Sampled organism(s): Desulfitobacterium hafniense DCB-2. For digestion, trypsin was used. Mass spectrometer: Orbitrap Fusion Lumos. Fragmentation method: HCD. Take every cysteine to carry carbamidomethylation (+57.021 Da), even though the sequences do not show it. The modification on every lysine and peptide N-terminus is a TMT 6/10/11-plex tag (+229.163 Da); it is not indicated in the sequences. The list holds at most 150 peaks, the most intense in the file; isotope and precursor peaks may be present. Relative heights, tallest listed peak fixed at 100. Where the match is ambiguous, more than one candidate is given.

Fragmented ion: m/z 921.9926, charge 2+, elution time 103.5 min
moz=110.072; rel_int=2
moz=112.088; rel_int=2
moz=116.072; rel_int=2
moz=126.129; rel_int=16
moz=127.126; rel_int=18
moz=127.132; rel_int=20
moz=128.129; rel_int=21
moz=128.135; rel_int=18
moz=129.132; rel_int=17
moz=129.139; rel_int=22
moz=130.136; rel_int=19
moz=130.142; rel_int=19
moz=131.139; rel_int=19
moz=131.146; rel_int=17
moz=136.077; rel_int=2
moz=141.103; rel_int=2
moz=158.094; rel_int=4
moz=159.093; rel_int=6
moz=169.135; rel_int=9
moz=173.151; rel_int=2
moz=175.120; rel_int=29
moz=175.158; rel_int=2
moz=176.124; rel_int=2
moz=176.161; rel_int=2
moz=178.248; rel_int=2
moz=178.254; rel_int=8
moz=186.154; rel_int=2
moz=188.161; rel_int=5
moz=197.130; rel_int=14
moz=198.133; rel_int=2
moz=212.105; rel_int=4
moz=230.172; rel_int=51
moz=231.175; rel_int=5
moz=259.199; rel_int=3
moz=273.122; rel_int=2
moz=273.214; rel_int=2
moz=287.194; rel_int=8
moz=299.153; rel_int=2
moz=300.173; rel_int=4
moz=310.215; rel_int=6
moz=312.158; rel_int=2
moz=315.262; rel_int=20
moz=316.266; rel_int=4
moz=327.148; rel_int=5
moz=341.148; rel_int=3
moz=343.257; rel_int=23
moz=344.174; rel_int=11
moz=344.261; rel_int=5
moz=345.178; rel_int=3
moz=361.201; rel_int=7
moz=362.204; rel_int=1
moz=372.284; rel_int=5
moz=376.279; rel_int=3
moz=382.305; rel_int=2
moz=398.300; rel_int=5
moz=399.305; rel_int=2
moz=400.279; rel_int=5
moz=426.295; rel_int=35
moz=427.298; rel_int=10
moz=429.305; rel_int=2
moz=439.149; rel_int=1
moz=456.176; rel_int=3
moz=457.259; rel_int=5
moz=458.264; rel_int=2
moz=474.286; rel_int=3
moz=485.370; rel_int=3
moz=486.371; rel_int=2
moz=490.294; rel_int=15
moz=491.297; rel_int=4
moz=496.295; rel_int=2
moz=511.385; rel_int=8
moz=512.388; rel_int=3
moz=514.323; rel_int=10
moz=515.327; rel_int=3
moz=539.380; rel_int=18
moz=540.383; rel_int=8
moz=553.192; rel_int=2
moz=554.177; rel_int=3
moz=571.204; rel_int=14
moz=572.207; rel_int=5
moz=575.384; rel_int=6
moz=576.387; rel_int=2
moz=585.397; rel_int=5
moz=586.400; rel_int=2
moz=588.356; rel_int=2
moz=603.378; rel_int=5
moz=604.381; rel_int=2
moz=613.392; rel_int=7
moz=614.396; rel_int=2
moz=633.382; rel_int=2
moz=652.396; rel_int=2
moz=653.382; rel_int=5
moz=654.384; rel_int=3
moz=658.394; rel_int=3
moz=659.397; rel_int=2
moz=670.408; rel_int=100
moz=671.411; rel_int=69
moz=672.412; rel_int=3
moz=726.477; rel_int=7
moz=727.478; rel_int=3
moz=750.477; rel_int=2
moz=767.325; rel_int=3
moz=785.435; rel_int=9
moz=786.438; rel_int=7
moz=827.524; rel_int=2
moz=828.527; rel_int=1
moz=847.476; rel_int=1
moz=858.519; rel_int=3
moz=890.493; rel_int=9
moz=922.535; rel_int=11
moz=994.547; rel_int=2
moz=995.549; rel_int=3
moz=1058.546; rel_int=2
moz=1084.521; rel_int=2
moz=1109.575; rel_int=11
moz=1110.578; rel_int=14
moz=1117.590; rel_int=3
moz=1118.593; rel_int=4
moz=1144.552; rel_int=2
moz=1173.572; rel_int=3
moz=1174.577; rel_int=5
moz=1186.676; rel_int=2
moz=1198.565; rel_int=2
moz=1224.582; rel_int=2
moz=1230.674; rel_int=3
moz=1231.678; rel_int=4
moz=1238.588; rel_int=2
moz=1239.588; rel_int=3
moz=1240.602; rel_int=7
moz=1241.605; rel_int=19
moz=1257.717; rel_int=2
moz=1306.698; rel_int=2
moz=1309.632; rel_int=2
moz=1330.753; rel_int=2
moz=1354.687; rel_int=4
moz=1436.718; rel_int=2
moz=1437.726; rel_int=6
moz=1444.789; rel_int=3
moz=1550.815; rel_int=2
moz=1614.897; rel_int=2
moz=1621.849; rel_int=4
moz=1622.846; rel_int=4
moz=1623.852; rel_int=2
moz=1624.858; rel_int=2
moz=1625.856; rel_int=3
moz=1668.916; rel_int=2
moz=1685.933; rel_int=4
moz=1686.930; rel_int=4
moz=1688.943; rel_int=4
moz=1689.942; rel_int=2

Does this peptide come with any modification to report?
The answer is yes: oxidation on M2.

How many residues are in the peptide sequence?
The peptide is 13 residues long.

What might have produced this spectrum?
LM(+15.99)IPNEDDPVIWR
Match probability: 0.99

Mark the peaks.
- 175.120: y1
- 361.201: y2
- 474.286: y3
- 670.408: y5
- 785.435: y6
- 1240.602: y10
- 343.257: b1
- 490.294: b2
- 603.378: b3
- 1058.546: b7
- 1173.572: b8
- 158.094: y1-NH3
- 344.174: y2-NH3
- 457.259: y3-NH3
- 653.382: y5-NH3
- 426.295: b2-CH4SO
- 539.380: b3-CH4SO
- 750.477: b5-CH4SO
- 994.547: b7-CH4SO
- 1109.575: b8-CH4SO
- 315.262: a1
- 575.384: a3
- 310.215: internal PVI
- 312.158: internal DPV
- 341.148: internal PNE
- 456.176: internal PNED
- 496.295: internal PVIW
- 571.204: internal PNEDD
- 112.088: R-NH3 immonium
- 159.093: W immonium
- 230.172: whole tag
- 126.129: reporter
- 127.126: reporter
- 127.132: reporter
- 128.129: reporter
- 128.135: reporter
- 129.132: reporter
- 129.139: reporter
- 130.136: reporter
- 130.142: reporter
- 131.139: reporter
- 131.146: reporter
- 176.124: y1 M+1
- 231.175: whole tag M+1
- 316.266: a1 M+1
- 344.261: b1 M+1
- 345.178: y2-NH3 M+1
- 362.204: y2 M+1
- 427.298: b2-CH4SO M+1
- 458.264: y3-NH3 M+1
- 491.297: b2 M+1
- 540.383: b3-CH4SO M+1
- 572.207: internal PNEDD M+1
- 576.387: a3 M+1
- 604.381: b3 M+1
- 654.384: y5-NH3 M+1
- 671.411: y5 M+1
- 672.412: y5 M+2
- 786.438: y6 M+1
- 1110.578: b8-CH4SO M+1

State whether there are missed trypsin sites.
No missed cleavages.

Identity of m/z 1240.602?
The m/z 1240.602 peak is y10, meaning the last 10 residues (PNEDDPVIWR), charge 1+.